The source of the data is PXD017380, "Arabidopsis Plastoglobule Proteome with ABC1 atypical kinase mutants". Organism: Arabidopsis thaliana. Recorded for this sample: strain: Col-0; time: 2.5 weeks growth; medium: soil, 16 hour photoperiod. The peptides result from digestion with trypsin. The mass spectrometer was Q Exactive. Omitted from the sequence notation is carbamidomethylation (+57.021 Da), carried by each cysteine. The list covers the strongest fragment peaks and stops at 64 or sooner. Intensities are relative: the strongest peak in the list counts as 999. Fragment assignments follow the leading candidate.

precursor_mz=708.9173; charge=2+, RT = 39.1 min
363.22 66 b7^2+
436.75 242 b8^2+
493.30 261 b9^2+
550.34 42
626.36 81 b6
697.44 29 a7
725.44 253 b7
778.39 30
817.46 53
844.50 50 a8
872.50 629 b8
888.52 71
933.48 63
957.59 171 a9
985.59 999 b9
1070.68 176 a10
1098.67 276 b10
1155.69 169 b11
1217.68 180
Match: RPVATTVFLIGTAA
Confidence in the match: very likely
Also possible: n/a
Elemental formula: C65H109N17O18
Precursor mass error: +4.5 ppm
Intensity explained: 89%
Bonds covered: 6 of 13
Protein: Cytochrome b6-f complex subunit 4 (petD, P56774)
Residues: 126-139
Taxon: Arabidopsis thaliana